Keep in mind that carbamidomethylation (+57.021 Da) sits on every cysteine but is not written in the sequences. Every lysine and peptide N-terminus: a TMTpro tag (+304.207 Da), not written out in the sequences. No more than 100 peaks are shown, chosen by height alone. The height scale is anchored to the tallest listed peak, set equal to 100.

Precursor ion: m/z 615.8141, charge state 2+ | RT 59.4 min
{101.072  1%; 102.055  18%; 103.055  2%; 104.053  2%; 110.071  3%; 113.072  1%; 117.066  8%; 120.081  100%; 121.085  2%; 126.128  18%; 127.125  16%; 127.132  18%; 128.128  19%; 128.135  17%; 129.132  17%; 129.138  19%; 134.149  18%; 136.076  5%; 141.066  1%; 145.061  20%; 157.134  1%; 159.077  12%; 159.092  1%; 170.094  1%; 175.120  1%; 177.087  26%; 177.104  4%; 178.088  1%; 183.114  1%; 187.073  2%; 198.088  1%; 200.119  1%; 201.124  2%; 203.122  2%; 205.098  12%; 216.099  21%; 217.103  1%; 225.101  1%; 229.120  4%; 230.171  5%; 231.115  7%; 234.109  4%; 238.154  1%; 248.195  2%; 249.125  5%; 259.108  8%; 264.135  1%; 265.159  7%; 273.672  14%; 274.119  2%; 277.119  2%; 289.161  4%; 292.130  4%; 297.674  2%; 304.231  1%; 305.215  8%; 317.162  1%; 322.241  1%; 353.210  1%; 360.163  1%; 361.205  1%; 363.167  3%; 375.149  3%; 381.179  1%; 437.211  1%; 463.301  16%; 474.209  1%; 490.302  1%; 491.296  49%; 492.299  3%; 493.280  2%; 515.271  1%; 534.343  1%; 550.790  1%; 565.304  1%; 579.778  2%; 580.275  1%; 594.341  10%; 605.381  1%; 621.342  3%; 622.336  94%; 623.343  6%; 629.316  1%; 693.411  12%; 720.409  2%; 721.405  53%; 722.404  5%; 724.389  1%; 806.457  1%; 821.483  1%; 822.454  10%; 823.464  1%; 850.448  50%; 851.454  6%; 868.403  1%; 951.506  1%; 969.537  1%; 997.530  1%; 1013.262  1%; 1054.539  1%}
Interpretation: WMVEFGSA (prob. 0.99)
Mods: only the fixed ones | Mass error: +5.0 ppm | Backbone bonds with an ion: 6 of 7 | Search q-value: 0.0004 | Neutral mass: 1229.614 Da | Stretches of unproven order: S7-A8
Marked peaks:
102.055: immonium E
104.053: immonium M
117.066: int GS-CO
120.081: immonium F
121.085: immonium F M+1
126.128: reporter ion
127.125: reporter ion
127.132: reporter ion
128.128: reporter ion
128.135: reporter ion
129.132: reporter ion
129.138: reporter ion
134.149: reporter ion
145.061: int GS
159.077: y2-H2O
159.092: immonium W
177.087: y2
177.104: int FG-CO
178.088: y2 M+1
201.124: int VE-CO
203.122: int MV-CO
205.098: int FG
216.099: y3-H2O
217.103: y3-H2O M+1
229.120: int VE
231.115: int MV
234.109: y3
249.125: int EF-CO
259.108: int EF-H2O
274.119: int FGS-H2O
277.119: int EF
292.130: int FGS
305.215: cleaved tag
363.167: y4-H2O
381.179: y4
463.301: a1
491.296: b1
492.299: b1 M+1
594.341: a2
622.336: b2
623.343: b2 M+1
693.411: a3
721.405: b3
722.404: b3 M+1
822.454: a4
823.464: a4 M+1
850.448: b4
851.454: b4 M+1
1054.539: b6

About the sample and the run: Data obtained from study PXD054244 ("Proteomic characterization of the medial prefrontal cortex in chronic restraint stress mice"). The sample analysed here came from Mus musculus. Recorded for this sample: material: medial prefrontal cortex. The digesting enzyme was trypsin. Data acquired on Orbitrap Fusion Lumos.